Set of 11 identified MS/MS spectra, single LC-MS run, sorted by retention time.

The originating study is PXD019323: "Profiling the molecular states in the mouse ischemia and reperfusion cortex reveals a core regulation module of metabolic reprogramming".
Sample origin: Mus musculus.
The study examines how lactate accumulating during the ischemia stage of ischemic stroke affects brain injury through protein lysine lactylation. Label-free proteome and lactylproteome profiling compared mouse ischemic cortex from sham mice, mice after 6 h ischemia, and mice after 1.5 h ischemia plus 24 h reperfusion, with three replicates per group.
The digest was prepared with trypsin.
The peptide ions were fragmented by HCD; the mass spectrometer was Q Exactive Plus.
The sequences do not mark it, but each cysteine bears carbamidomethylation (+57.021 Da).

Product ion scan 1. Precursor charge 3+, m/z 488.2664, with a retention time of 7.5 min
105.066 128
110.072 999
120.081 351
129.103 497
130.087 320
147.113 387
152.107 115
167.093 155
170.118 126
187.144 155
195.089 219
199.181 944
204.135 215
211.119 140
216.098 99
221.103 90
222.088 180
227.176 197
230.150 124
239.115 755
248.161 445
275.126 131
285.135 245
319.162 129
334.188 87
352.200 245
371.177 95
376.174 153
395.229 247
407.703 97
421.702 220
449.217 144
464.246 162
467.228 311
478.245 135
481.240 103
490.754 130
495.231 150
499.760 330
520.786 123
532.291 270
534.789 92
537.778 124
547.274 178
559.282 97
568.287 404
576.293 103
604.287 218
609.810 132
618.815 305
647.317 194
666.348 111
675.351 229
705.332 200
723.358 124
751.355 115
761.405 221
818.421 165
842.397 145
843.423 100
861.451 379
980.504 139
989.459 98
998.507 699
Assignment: LLTHHK(hib)DHFTK
P(correct): 90%
Mods: hydroxyisobutyrylation on K6; Formula: C67H103N19O18; Matched intensity: 70%; Protein: T-complex protein 1 subunit beta (Cct2, P80314)
Fragment ions:
105.066 128 ?
110.072 999 imm. H
120.081 351 imm. F
129.103 497 y1-H2O
130.087 320 y1-NH3
147.113 387 y1
152.107 115 ?
167.093 155 ?
170.118 126 ?
187.144 155 ?
195.089 219 ?
199.181 944 a2
204.135 215 ?
211.119 140 int(TH-CO)
216.098 99 ?
221.103 90 int(TH-H2O)
222.088 180 ?
227.176 197 b2
230.150 124 y2-H2O
239.115 755 int(TH)
248.161 445 y2
275.126 131 int(HH)
285.135 245 int(HF)
319.162 129 ?
334.188 87 ?
352.200 245 int(HK(hib))
371.177 95 ?
376.174 153 int(THH)
395.229 247 y3
407.703 97 ?
421.702 220 ?
449.217 144 ?
464.246 162 ?
467.228 311 int(HK(hib)D)
478.245 135 ?
481.240 103 ?
490.754 130 y7-H2O++
495.231 150 ?
499.760 330 y7++
520.786 123 ?
532.291 270 y4
534.789 92 b8++
537.778 124 ?
547.274 178 ?
559.282 97 y8-H2O++
568.287 404 y8++
576.293 103 ?
604.287 218 int(HHK(hib)D)
609.810 132 y9-H2O++
618.815 305 y9++
647.317 194 y5
666.348 111 y10-H2O++
675.351 229 y10++
705.332 200 ?
723.358 124 ?
751.355 115 ?
761.405 221 ?
818.421 165 ?
842.397 145 ?
843.423 100 ?
861.451 379 y6
980.504 139 y7-H2O
989.459 98 ?
998.507 699 y7

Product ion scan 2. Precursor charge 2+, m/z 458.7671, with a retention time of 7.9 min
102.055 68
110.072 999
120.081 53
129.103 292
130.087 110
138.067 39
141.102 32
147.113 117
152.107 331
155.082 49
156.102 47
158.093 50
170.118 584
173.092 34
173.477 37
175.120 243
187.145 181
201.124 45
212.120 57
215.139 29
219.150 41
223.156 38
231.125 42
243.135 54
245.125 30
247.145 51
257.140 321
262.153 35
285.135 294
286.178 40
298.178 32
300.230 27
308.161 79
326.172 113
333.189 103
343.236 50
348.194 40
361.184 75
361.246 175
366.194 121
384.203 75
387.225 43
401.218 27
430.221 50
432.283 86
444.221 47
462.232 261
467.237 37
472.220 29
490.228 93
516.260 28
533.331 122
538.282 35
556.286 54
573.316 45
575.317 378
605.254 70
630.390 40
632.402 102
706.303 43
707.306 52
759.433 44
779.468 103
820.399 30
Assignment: HFVTAK(hib)K
P(correct): 90%
Mods: hydroxyisobutyrylation on K6; Formula: C43H69N11O11; Matched intensity: 46%; Protein: Mitofusin-2 (Mfn2, Q80U63)
Fragment ions:
102.055 68 ?
110.072 999 imm. H
120.081 53 imm. F
129.103 292 y1-H2O
130.087 110 y1-NH3
138.067 39 ?
141.102 32 ?
147.113 117 y1
152.107 331 ?
155.082 49 ?
156.102 47 ?
158.093 50 ?
170.118 584 ?
173.092 34 ?
173.477 37 ?
175.120 243 ?
187.145 181 ?
201.124 45 ?
212.120 57 ?
215.139 29 ?
219.150 41 ?
223.156 38 ?
231.125 42 ?
243.135 54 ?
245.125 30 ?
247.145 51 ?
257.140 321 a2
262.153 35 ?
285.135 294 b2
286.178 40 ?
298.178 32 ?
300.230 27 ?
308.161 79 ?
326.172 113 ?
333.189 103 ?
343.236 50 y2-H2O
348.194 40 int(FVT)
361.184 75 ?
361.246 175 y2
366.194 121 b3-H2O
384.203 75 b3
387.225 43 int(TAK(hib))
401.218 27 ?
430.221 50 ?
432.283 86 y3
444.221 47 ?
462.232 261 ?
467.237 37 b4-H2O
472.220 29 ?
490.228 93 ?
516.260 28 ?
533.331 122 y4
538.282 35 b5-H2O
556.286 54 b5
573.316 45 ?
575.317 378 ?
605.254 70 ?
630.390 40 ?
632.402 102 y5
706.303 43 ?
707.306 52 ?
759.433 44 ?
779.468 103 y6
820.399 30 ?

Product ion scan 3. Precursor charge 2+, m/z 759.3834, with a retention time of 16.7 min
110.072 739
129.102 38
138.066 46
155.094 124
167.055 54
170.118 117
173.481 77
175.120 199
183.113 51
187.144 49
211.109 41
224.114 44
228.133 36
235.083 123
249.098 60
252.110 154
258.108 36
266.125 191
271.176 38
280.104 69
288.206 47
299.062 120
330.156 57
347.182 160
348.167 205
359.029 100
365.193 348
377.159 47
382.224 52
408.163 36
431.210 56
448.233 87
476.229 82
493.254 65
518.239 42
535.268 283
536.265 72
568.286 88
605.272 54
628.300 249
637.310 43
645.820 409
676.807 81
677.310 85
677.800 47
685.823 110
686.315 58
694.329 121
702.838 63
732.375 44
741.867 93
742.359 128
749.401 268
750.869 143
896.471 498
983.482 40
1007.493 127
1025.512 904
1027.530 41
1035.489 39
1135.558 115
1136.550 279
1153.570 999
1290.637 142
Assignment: LNHQEFK(hib)SCLR
P(correct): 90%
Mods: hydroxyisobutyrylation on K7; Formula: C65H104N20O20S; Matched intensity: 76%; Protein: Spectrin alpha chain, non-erythrocytic 1 (Sptan1, P16546)
Fragment ions:
110.072 739 imm. H
129.102 38 ?
138.066 46 ?
155.094 124 ?
167.055 54 ?
170.118 117 ?
173.481 77 ?
175.120 199 y1
183.113 51 ?
187.144 49 ?
211.109 41 b2-NH3
224.114 44 int(NH-CO)
228.133 36 b2
235.083 123 ?
249.098 60 ?
252.110 154 int(NH)
258.108 36 int(QE)
266.125 191 int(HQ)
271.176 38 y2-NH3
280.104 69 ?
288.206 47 y2
299.062 120 ?
330.156 57 ?
347.182 160 b3-H2O
348.167 205 b3-NH3
359.029 100 ?
365.193 348 b3
377.159 47 ?
382.224 52 ?
408.163 36 ?
431.210 56 y3-NH3
448.233 87 y3
476.229 82 b4-NH3
493.254 65 b4
518.239 42 y4-NH3
535.268 283 y4
536.265 72 ?
568.286 88 y8-H2O++
605.272 54 b5-NH3
628.300 249 ?
637.310 43 y9-NH3++
645.820 409 y9++
676.807 81 ?
677.310 85 ?
677.800 47 ?
685.823 110 ?
686.315 58 ?
694.329 121 y10-NH3++
702.838 63 y10++
732.375 44 y5-NH3
741.867 93 ?
742.359 128 ?
749.401 268 y5
750.869 143 p-NH3++
896.471 498 y6
983.482 40 ?
1007.493 127 y7-H2O
1025.512 904 y7
1027.530 41 ?
1035.489 39 ?
1135.558 115 y8-H2O
1136.550 279 y8-NH3
1153.570 999 y8
1290.637 142 y9

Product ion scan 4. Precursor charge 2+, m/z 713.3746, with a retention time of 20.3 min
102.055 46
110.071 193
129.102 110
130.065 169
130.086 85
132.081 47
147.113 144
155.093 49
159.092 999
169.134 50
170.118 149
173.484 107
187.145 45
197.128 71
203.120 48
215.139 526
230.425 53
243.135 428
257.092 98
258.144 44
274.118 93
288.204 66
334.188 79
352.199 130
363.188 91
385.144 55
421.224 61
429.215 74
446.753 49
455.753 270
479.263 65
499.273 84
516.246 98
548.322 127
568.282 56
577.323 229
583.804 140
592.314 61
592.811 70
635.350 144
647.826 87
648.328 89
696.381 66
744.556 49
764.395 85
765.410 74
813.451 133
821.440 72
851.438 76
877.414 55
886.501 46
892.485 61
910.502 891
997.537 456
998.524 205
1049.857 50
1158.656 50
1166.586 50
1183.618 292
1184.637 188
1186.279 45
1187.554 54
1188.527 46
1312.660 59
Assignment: LEWSPVHK(hib)SEK
P(correct): 90%
Mods: hydroxyisobutyrylation on K8; Formula: C65H100N16O20; Matched intensity: 77%; Protein: V-type proton ATPase subunit H (Atp6v1h, Q8BVE3)
Fragment ions:
102.055 46 imm. E
110.071 193 imm. H
129.102 110 y1-H2O
130.065 169 ?
130.086 85 y1-NH3
132.081 47 ?
147.113 144 y1
155.093 49 ?
159.092 999 imm. W
169.134 50 int(PV-CO)
170.118 149 ?
173.484 107 ?
187.145 45 ?
197.128 71 int(PV)
203.120 48 ?
215.139 526 a2
230.425 53 ?
243.135 428 b2
257.092 98 ?
258.144 44 y2-H2O
274.118 93 int(WS)
288.204 66 ?
334.188 79 int(PVH)
352.199 130 int(HK(hib))
363.188 91 y3
385.144 55 ?
421.224 61 int(SPVH)
429.215 74 b3
446.753 49 y7-H2O++
455.753 270 y7++
479.263 65 ?
499.273 84 y8++
516.246 98 b4
548.322 127 int(PVHK(hib))
568.282 56 ?
577.323 229 y4
583.804 140 y9-NH3++
592.314 61 y9++
592.811 70 y9++ 13C
635.350 144 int(PVHK(hib)S)
647.826 87 y10-H2O++
648.328 89 y10-NH3++
696.381 66 y5-H2O
744.556 49 ?
764.395 85 int(PVHK(hib)SE)
765.410 74 ?
813.451 133 y6
821.440 72 ?
851.438 76 ?
877.414 55 ?
886.501 46 ?
892.485 61 y7-H2O
910.502 891 y7
997.537 456 y8
998.524 205 ?
1049.857 50 ?
1158.656 50 ?
1166.586 50 y9-NH3
1183.618 292 y9
1184.637 188 ?
1186.279 45 ?
1187.554 54 ?
1188.527 46 ?
1312.660 59 y10

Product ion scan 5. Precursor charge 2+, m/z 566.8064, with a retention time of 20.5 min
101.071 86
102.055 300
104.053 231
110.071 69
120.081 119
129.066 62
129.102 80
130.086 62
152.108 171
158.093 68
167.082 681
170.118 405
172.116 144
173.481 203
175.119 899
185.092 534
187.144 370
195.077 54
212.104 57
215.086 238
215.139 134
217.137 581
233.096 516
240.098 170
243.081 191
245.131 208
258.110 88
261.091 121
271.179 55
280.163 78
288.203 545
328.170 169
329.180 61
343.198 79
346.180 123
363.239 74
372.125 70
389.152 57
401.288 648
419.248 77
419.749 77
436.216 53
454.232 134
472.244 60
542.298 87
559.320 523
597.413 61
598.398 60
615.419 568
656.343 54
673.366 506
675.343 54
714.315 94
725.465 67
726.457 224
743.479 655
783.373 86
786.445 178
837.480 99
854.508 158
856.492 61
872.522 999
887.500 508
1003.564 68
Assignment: EMEQK(hib)LIR
P(correct): 90%
Mods: hydroxyisobutyrylation on K5; Formula: C48H85N13O16S; Matched intensity: 50%; Protein: Cytoplasmic dynein 1 light intermediate chain 1 (Dync1li1, Q8R1Q8)
Fragment ions:
101.071 86 imm. Q
102.055 300 a1
104.053 231 imm. M
110.071 69 ?
120.081 119 ?
129.066 62 ?
129.102 80 ?
130.086 62 ?
152.108 171 ?
158.093 68 y1-NH3
167.082 681 ?
170.118 405 ?
172.116 144 ?
173.481 203 ?
175.119 899 y1
185.092 534 ?
187.144 370 ?
195.077 54 ?
212.104 57 ?
215.086 238 ?
215.139 134 ?
217.137 581 ?
233.096 516 a2
240.098 170 int(EQ-H2O)
243.081 191 b2-H2O
245.131 208 ?
258.110 88 int(EQ)
261.091 121 b2
271.179 55 y2-NH3
280.163 78 ?
288.203 545 y2
328.170 169 ?
329.180 61 ?
343.198 79 int(QK(hib))
346.180 123 ?
363.239 74 ?
372.125 70 b3-H2O
389.152 57 int(MEQ)
401.288 648 y3
419.248 77 ?
419.749 77 ?
436.216 53 ?
454.232 134 int(EQK(hib)-H2O)
472.244 60 int(EQK(hib))
542.298 87 ?
559.320 523 ?
597.413 61 y4-H2O
598.398 60 y4-NH3
615.419 568 y4
656.343 54 ?
673.366 506 ?
675.343 54 ?
714.315 94 b5-H2O
725.465 67 ?
726.457 224 y5-NH3
743.479 655 y5
783.373 86 ?
786.445 178 ?
837.480 99 ?
854.508 158 y6-H2O
856.492 61 ?
872.522 999 y6
887.500 508 ?
1003.564 68 y7

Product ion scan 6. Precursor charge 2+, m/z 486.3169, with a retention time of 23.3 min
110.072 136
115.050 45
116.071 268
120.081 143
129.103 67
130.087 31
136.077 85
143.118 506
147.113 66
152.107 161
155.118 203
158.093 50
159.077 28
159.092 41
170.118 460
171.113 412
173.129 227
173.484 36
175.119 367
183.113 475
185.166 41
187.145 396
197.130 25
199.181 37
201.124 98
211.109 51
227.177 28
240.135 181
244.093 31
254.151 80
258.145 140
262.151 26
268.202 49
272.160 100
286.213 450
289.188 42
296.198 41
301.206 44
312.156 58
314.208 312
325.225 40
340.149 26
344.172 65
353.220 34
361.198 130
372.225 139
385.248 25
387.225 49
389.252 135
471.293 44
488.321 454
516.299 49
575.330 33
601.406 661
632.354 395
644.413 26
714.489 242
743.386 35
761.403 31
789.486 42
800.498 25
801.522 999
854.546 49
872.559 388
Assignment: VASLLVK(hib)R
P(correct): 90%
Mods: hydroxyisobutyrylation on K7; Formula: C44H82N12O12; Matched intensity: 66%; Protein: Hypoxanthine-guanine phosphoribosyltransferase (Hprt1, P00493)
Fragment ions:
110.072 136 ?
115.050 45 ?
116.071 268 ?
120.081 143 ?
129.103 67 ?
130.087 31 ?
136.077 85 ?
143.118 506 a2
147.113 66 ?
152.107 161 ?
155.118 203 ?
158.093 50 y1-NH3
159.077 28 int(AS)
159.092 41 ?
170.118 460 ?
171.113 412 b2
173.129 227 int(SL-CO)
173.484 36 ?
175.119 367 y1
183.113 475 int(SL-H2O)
185.166 41 ?
187.145 396 ?
197.130 25 ?
199.181 37 int(LL-CO)
201.124 98 int(SL)
211.109 51 ?
227.177 28 int(LL)
240.135 181 b3-H2O
244.093 31 ?
254.151 80 int(ASL-H2O)
258.145 140 b3
262.151 26 ?
268.202 49 ?
272.160 100 int(ASL)
286.213 450 int(VK(hib)-CO)
289.188 42 ?
296.198 41 ?
301.206 44 y4++
312.156 58 ?
314.208 312 int(VK(hib))
325.225 40 ?
340.149 26 ?
344.172 65 ?
353.220 34 b4-H2O
361.198 130 ?
372.225 139 y2-NH3
385.248 25 int(ASLL)
387.225 49 ?
389.252 135 y2
471.293 44 y3-NH3
488.321 454 y3
516.299 49 ?
575.330 33 ?
601.406 661 y4
632.354 395 ?
644.413 26 ?
714.489 242 y5
743.386 35 ?
761.403 31 ?
789.486 42 ?
800.498 25 ?
801.522 999 y6
854.546 49 y7-H2O
872.559 388 y7

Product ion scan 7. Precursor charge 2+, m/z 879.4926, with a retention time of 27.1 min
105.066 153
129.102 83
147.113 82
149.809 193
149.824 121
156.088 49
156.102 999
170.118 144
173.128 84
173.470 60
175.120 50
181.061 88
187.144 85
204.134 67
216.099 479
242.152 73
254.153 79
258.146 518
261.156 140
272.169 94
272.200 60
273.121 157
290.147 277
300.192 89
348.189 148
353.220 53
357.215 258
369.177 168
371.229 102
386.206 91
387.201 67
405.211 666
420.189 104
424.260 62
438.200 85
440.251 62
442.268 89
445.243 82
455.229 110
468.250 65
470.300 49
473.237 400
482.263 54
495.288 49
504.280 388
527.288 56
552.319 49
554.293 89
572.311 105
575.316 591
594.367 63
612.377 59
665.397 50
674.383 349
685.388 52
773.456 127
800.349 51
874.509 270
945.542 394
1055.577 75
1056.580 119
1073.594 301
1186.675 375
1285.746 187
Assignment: SQGK(lac)VLQATVVAVGSGGK
P(correct): 90%
Mods: lactylation on K4; Formula: C75H132N22O26; Matched intensity: 67%
Fragment ions:
105.066 153 ?
129.102 83 y1-H2O
147.113 82 y1
149.809 193 ?
149.824 121 ?
156.088 49 ?
156.102 999 ?
170.118 144 ?
173.128 84 ?
173.470 60 ?
175.120 50 ?
181.061 88 ?
187.144 85 ?
204.134 67 y2
216.099 479 b2
242.152 73 int(LQ)
254.153 79 ?
258.146 518 int(GK(lac))
261.156 140 y3
272.169 94 ?
272.200 60 int(K(lac)V-CO)
273.121 157 b3
290.147 277 ?
300.192 89 int(K(lac)V)
348.189 148 y4
353.220 53 ?
357.215 258 int(GK(lac)V)
369.177 168 ?
371.229 102 int(ATVV)
386.206 91 int(QGK(lac))
387.201 67 y5-H2O
405.211 666 y5
420.189 104 ?
424.260 62 ?
438.200 85 ?
440.251 62 ?
442.268 89 ?
445.243 82 a4
455.229 110 b4-H2O
468.250 65 ?
470.300 49 int(GK(lac)VL)
473.237 400 b4
482.263 54 ?
495.288 49 ?
504.280 388 y6
527.288 56 ?
552.319 49 ?
554.293 89 b5-H2O
572.311 105 b5
575.316 591 y7
594.367 63 ?
612.377 59 ?
665.397 50 ?
674.383 349 y8
685.388 52 b6
773.456 127 y9
800.349 51 ?
874.509 270 y10
945.542 394 y11
1055.577 75 y12-H2O
1056.580 119 y12-NH3
1073.594 301 y12
1186.675 375 y13
1285.746 187 y14

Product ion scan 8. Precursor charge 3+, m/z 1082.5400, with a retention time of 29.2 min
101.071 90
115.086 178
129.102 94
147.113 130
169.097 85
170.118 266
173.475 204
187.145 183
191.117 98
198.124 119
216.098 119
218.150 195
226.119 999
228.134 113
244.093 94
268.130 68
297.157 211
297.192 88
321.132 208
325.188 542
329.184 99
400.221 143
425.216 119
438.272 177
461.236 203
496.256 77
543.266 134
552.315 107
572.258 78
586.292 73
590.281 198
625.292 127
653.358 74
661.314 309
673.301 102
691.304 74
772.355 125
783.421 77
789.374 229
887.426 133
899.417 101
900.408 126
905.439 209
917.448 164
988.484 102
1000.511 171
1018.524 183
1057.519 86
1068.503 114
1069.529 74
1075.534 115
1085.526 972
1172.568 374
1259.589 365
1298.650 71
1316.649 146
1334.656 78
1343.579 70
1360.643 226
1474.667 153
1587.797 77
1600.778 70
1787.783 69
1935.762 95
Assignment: AFTGEGQK(hib)LGSTAPQVLNTSSPAQQAENEAK
P(correct): 90%
Mods: hydroxyisobutyrylation on K8; Formula: C137H221N39O52; Matched intensity: 83%; Protein: NSFL1 cofactor p47 (Nsfl1c, Q9CZ44)
Fragment ions:
101.071 90 imm. Q
115.086 178 ?
129.102 94 y1-H2O
147.113 130 y1
169.097 85 int(AP)
170.118 266 ?
173.475 204 ?
187.145 183 ?
191.117 98 a2
198.124 119 int(PQ-CO)
216.098 119 int(NT)
218.150 195 y2
226.119 999 int(PQ)
228.134 113 int(QV)
244.093 94 int(EN)
268.130 68 ?
297.157 211 int(APQ)
297.192 88 ?
321.132 208 ?
325.188 542 int(PQV)
329.184 99 y3-H2O
400.221 143 int(GQK(hib))
425.216 119 int(PAQQ)
438.272 177 int(PQVL)
461.236 203 y4
496.256 77 int(PAQQA)
543.266 134 y10++
552.315 107 int(PQVLN)
572.258 78 y5-H2O
586.292 73 ?
590.281 198 y5
625.292 127 int(PAQQAE)
653.358 74 ?
661.314 309 y6
673.301 102 b7-H2O
691.304 74 b7
772.355 125 y7-NH3
783.421 77 ?
789.374 229 y7
887.426 133 b8-H2O
899.417 101 y8-H2O
900.408 126 y8-NH3
905.439 209 b8
917.448 164 y8
988.484 102 y9
1000.511 171 b9-H2O
1018.524 183 b9
1057.519 86 b10-H2O
1068.503 114 y10-NH3
1069.529 74 ?
1075.534 115 b10
1085.526 972 y10
1172.568 374 y11
1259.589 365 y12
1298.650 71 ?
1316.649 146 b13-H2O
1334.656 78 b13
1343.579 70 ?
1360.643 226 y13
1474.667 153 y14
1587.797 77 y30++
1600.778 70 ?
1787.783 69 ?
1935.762 95 ?

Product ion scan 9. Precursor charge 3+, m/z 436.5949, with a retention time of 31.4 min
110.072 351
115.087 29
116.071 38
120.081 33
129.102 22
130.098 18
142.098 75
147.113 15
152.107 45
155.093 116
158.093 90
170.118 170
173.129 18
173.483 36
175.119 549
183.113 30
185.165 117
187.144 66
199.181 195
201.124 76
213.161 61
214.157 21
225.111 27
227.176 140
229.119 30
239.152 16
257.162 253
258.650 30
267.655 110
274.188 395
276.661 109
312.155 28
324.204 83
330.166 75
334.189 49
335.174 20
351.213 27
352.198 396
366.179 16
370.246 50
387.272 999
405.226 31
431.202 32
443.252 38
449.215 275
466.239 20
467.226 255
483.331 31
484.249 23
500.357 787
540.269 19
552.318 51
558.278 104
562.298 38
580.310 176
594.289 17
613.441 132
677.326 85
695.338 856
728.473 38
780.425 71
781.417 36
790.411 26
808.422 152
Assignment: HK(hib)DIDILIVR
P(correct): 90%
Mods: hydroxyisobutyrylation on K2; Formula: C59H102N16O17; Matched intensity: 85%; Protein: Isocitrate dehydrogenase [NAD] subunit gamma 1, mitochondrial (Idh3g, P70404)
Fragment ions:
110.072 351 imm. H
115.087 29 ?
116.071 38 ?
120.081 33 ?
129.102 22 ?
130.098 18 ?
142.098 75 ?
147.113 15 ?
152.107 45 ?
155.093 116 ?
158.093 90 y1-NH3
170.118 170 ?
173.129 18 ?
173.483 36 ?
175.119 549 y1
183.113 30 ?
185.165 117 int(IV-CO)
187.144 66 ?
199.181 195 int(IL-CO)
201.124 76 int(DI-CO)
213.161 61 int(IV)
214.157 21 ?
225.111 27 b3-H2O++
227.176 140 int(IL)
229.119 30 int(DI)
239.152 16 ?
257.162 253 y2-NH3
258.650 30 ?
267.655 110 ?
274.188 395 y2
276.661 109 ?
312.155 28 ?
324.204 83 a2
330.166 75 int(K(hib)D)
334.189 49 b2-H2O
335.174 20 b2-NH3
351.213 27 ?
352.198 396 b2
366.179 16 ?
370.246 50 y3-NH3
387.272 999 y3
405.226 31 ?
431.202 32 ?
443.252 38 int(K(hib)DI)
449.215 275 b3-H2O
466.239 20 ?
467.226 255 b3
483.331 31 y4-NH3
484.249 23 ?
500.357 787 y4
540.269 19 ?
552.318 51 a4
558.278 104 int(K(hib)DID)
562.298 38 b4-H2O
580.310 176 b4
594.289 17 ?
613.441 132 y5
677.326 85 b5-H2O
695.338 856 b5
728.473 38 y6
780.425 71 a6
781.417 36 ?
790.411 26 b6-H2O
808.422 152 b6

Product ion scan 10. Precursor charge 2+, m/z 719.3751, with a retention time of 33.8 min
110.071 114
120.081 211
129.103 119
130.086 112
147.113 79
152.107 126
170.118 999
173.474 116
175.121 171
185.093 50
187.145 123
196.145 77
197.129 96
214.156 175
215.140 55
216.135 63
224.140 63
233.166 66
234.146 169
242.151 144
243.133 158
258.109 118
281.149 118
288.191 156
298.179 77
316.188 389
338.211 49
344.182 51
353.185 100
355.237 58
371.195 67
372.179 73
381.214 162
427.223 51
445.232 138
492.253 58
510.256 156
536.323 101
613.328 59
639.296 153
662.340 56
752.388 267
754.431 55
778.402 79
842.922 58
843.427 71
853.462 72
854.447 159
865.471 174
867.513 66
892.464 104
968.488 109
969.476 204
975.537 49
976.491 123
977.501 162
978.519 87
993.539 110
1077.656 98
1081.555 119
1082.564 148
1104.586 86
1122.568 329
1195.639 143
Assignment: TK(hib)EQILEEFSK
P(correct): 90%
Mods: hydroxyisobutyrylation on K2; Formula: C64H104N14O23; Matched intensity: 41%; Protein: Heterogeneous nuclear ribonucleoprotein Q (Syncrip, Q7TMK9)
Fragment ions:
110.071 114 ?
120.081 211 imm. F
129.103 119 y1-H2O
130.086 112 y1-NH3
147.113 79 y1
152.107 126 ?
170.118 999 ?
173.474 116 ?
175.121 171 ?
185.093 50 ?
187.145 123 ?
196.145 77 ?
197.129 96 ?
214.156 175 ?
215.140 55 ?
216.135 63 y2-H2O
224.140 63 ?
233.166 66 ?
234.146 169 y2
242.151 144 ?
243.133 158 ?
258.109 118 ?
281.149 118 ?
288.191 156 a2
298.179 77 b2-H2O
316.188 389 b2
338.211 49 ?
344.182 51 ?
353.185 100 int(EQI-H2O)
355.237 58 int(QIL)
371.195 67 int(EQI)
372.179 73 int(LEE)
381.214 162 y3
427.223 51 b3-H2O
445.232 138 b3
492.253 58 y4-H2O
510.256 156 y4
536.323 101 ?
613.328 59 ?
639.296 153 y5
662.340 56 ?
752.388 267 y6
754.431 55 ?
778.402 79 ?
842.922 58 ?
843.427 71 ?
853.462 72 ?
854.447 159 ?
865.471 174 y7
867.513 66 ?
892.464 104 ?
968.488 109 ?
969.476 204 ?
975.537 49 ?
976.491 123 y8-NH3
977.501 162 ?
978.519 87 ?
993.539 110 y8
1077.656 98 ?
1081.555 119 ?
1082.564 148 ?
1104.586 86 ?
1122.568 329 y9
1195.639 143 ?

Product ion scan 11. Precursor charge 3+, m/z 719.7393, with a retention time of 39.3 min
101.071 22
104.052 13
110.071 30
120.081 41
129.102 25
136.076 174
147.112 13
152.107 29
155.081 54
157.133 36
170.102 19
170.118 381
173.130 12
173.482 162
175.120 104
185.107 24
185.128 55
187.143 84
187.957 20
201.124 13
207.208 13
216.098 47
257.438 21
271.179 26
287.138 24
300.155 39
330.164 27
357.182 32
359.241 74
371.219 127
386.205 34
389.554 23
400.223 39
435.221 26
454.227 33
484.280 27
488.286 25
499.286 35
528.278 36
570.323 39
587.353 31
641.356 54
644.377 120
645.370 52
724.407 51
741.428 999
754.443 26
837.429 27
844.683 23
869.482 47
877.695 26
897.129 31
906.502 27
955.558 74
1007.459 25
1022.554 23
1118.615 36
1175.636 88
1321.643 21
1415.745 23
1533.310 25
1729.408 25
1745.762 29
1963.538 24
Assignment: IASQVAALDLGYK(hib)PGVEAIR
P(correct): 90%
Mods: hydroxyisobutyrylation on K13; Formula: C97H161N25O30; Matched intensity: 64%; Protein: NADH-ubiquinone oxidoreductase 75 kDa subunit, mitochondrial (Ndufs1, Q91VD9)
Fragment ions:
101.071 22 imm. Q
104.052 13 ?
110.071 30 ?
120.081 41 ?
129.102 25 ?
136.076 174 imm. Y
147.112 13 ?
152.107 29 ?
155.081 54 int(PG)
157.133 36 a2
170.102 19 ?
170.118 381 ?
173.130 12 ?
173.482 162 ?
175.120 104 y1
185.107 24 ?
185.128 55 b2
187.143 84 ?
187.957 20 ?
201.124 13 ?
207.208 13 ?
216.098 47 int(SQ)
257.438 21 ?
271.179 26 y2-NH3
287.138 24 int(ASQ)
300.155 39 int(ALD)
330.164 27 ?
357.182 32 ?
359.241 74 y3
371.219 127 y7++
386.205 34 int(ASQV)
389.554 23 ?
400.223 39 b4
435.221 26 ?
454.227 33 int(PGVEA)
484.280 27 ?
488.286 25 y4
499.286 35 b5
528.278 36 ?
570.323 39 b6
587.353 31 y5
641.356 54 b7
644.377 120 y6
645.370 52 ?
724.407 51 y7-NH3
741.428 999 y7
754.443 26 b8
837.429 27 ?
844.683 23 ?
869.482 47 b9
877.695 26 ?
897.129 31 ?
906.502 27 ?
955.558 74 y8
1007.459 25 ?
1022.554 23 y19++
1118.615 36 y9
1175.636 88 y10
1321.643 21 ?
1415.745 23 ?
1533.310 25 ?
1729.408 25 ?
1745.762 29 ?
1963.538 24 ?